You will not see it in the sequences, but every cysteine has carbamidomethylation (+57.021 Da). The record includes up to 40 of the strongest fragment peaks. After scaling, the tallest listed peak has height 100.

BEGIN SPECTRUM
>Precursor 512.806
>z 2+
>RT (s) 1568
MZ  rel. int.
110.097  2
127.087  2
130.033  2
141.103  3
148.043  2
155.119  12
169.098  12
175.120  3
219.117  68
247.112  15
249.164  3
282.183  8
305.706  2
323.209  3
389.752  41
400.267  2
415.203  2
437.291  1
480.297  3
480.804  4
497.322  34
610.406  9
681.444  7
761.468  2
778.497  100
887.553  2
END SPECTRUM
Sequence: M[Oxidation]VPALPPKR - 99%
Theoretical neutral mass: 1023.5899 Da; Matched intensity: 93%; Cleavages seen: 6 of 8; Precursor neutral mass: 1023.597 Da; Order not shown by the fragments: M1-V2, P7-K8
Fragment annotation:
* 175.120 = y1
* 400.267 = y3
* 497.322 = y4
* 249.164 = y4++
* 610.406 = y5
* 305.706 = y5++
* 681.444 = y6
* 778.497 = y7
* 389.752 = y7++
* 247.112 = b2
* 415.203 = b4
* 480.297 = y4-NH3
* 761.468 = y7-NH3
* 219.117 = a2
* 480.804 = p-CH4SO++
* 141.103 = internal-PA-CO
* 169.098 = internal-PA
* 282.183 = internal-PAL
* 323.209 = internal-PPK

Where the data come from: The sample originates from Homo sapiens. Proteins were cut into peptides with trypsin. Fragmentation mode: HCD.